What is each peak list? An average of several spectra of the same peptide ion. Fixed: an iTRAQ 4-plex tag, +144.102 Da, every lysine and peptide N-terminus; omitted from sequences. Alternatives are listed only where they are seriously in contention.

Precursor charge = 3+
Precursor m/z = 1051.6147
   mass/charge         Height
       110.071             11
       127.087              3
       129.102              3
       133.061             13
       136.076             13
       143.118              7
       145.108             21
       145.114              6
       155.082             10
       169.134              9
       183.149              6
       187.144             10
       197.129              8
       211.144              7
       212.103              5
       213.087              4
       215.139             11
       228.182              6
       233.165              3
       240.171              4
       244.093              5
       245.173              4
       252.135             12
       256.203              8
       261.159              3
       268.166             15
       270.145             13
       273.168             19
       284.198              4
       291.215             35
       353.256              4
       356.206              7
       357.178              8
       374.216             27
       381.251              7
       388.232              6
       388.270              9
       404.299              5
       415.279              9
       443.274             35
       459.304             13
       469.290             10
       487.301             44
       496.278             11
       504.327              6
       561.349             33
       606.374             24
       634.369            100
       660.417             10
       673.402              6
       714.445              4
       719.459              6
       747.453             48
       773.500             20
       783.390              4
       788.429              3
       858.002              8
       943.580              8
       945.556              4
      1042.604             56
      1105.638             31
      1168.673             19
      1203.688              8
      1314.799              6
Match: QTIFLPVPGLIDASELKPGDLVGVNK - confident, 99%
PTMs: only the fixed ones | Monoisotopic mass: 3151.8222 Da | Bonds covered: 16 of 25 | Order taken from the database: P6-V7, P8-D12, A13-E15, G19-D20, V24-N25
Ions assigned: 127.087: internal-PG-28 | 145.108: intact tag | 155.082: internal-PG | 169.134: internal-PV-28 | 183.149: internal-LP-28 | 187.144: internal-TI-28 | 197.129: internal-PV | 211.144: internal-LP | 215.139: internal-TI | 233.165: internal-IF-28 | 245.173: a1 | 261.159: internal-IF | 268.166: internal-PGL | 273.168: b1 | 284.198: internal-GLI | 291.215: y1 | 356.206: b2-18 | 374.216: b2 | 381.251: internal-PGLI | 388.232: y2-17 | 459.304: a3 | 469.290: b3-18 | 487.301: b3 | 496.278: internal-PGLID | 504.327: y3 | 561.349: y4 | 606.374: a4 | 634.369: b4 | 660.417: y5 | 714.445: y11^2 | 719.459: a5 | 747.453: b5 | 773.500: y6 | 858.002: y14^2 | 943.580: b7 | 945.556: y8 | 1042.604: y9 | 1105.638: y19^2 | 1203.688: y21^2 | 1314.799: y10

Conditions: The sample was sourced from Plasmodium falciparum. Fragmented by HCD.